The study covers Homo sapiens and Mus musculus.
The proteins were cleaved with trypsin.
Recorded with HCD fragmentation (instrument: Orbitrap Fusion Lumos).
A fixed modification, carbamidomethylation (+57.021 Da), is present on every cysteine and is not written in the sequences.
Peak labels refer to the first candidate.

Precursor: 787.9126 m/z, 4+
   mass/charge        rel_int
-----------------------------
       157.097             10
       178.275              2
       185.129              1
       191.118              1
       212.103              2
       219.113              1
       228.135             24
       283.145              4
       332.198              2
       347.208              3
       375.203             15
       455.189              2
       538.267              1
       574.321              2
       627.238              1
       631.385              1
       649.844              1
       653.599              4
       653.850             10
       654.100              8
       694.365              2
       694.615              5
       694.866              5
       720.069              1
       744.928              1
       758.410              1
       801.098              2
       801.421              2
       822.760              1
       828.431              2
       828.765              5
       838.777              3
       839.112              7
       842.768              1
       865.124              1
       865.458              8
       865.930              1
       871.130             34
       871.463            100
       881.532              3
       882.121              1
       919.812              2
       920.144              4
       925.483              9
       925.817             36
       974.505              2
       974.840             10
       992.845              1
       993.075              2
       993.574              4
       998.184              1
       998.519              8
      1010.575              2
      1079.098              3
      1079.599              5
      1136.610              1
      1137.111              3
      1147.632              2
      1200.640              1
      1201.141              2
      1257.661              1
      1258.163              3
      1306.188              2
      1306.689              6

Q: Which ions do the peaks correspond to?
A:
  631.385 y5+
  881.532 y7+ +HI
  1010.575 y8+ +E
  1147.632 y9+ +H
  574.321 y9++
  993.075 y16++
  1079.098 y18++ +GD
  1136.610 y19++ +D
  1200.640 y20++ +Q
  1257.661 y21++ +N
  838.777 y21+++
  1306.188 y22++ +P
  871.130 y22+++
  925.483 y23+++ +Y
  694.365 y23++++
  974.505 y24+++ +F
  998.184 y25+++ +A
  157.097 b1+ +(carb)-L
  228.135 b2+ +A
  375.203 b3+ +F
  538.267 b4+ +Y
  347.208 a3+
  191.118 int(AF-CO)
  212.103 int(PN)
  219.113 int(AF)
  455.189 int(PNQD)
  627.238 int(PNQDGD)
  694.615 y23++++ 13C
  694.866 y23++++ 13C2
  839.112 y21+++ 13C
  871.463 y22+++ 13C
  993.574 y16++ 13C
  1079.599 y18++ 13C
  1137.111 y19++ 13C
  1201.141 y20++ 13C
  1258.163 y21++ 13C
  1306.689 y22++ 13C

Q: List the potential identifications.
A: (carb)-LAFYPNQDGDILRDQVLHEHIQRLSK
Estimated probability: 0.85
Runners-up: none of these (prob. 0.15)